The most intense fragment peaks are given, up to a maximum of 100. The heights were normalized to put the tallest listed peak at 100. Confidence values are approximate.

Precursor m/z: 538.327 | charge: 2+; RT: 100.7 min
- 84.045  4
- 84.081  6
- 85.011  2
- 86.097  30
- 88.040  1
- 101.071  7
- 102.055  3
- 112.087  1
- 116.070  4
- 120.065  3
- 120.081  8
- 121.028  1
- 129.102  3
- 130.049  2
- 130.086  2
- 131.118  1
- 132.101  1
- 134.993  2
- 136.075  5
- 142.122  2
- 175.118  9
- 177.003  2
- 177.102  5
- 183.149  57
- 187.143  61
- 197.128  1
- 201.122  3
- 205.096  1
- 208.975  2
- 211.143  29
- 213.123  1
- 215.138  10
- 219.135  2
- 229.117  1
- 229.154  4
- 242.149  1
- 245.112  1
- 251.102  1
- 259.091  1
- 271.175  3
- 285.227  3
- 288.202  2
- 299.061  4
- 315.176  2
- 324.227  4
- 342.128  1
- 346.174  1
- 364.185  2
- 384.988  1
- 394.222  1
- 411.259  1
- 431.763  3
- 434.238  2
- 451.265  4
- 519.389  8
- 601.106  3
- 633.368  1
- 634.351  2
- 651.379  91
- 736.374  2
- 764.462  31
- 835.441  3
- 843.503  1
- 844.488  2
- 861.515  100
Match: TLPILSYLR (99%)
Modifications: none
Share of listed intensity explained: 81%
Backbone bonds with an ion: 6 of 8
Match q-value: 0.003
Precursor neutral mass: 1074.639 Da
Peptide ends: one end was not made by the enzyme
Order not fixed by the main ion series: T1-L2, L5-S6
Peak assignments: 175.12 is y1 +R, 288.20 is y2 +L, 451.27 is y3 +Y, 651.38 is y5 +LS, 764.46 is y6 +I, 861.52 is y7 +P, 215.14 is b2 +TL, 271.18 is y2-NH3, 434.24 is y3-NH3, 633.37 is y5-H2O, 634.35 is y5-NH3, 843.50 is y7-H2O, 844.49 is y7-NH3, 197.13 is b2-H2O, 187.14 is a2, 183.15 is internal-LP-CO, 201.12 is internal-LS, 211.14 is internal-LP, 251.10 is internal-SY, 324.23 is internal-LPI, 346.17 is internal-LSY-H2O, 364.19 is internal-LSY, 411.26 is internal-PILS, 86.10 is imm(L/I), 112.09 is imm(R-NH3), 136.08 is imm(Y)

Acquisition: Enzymatic digestion was performed using trypsin. The measurements were made on Q Exactive.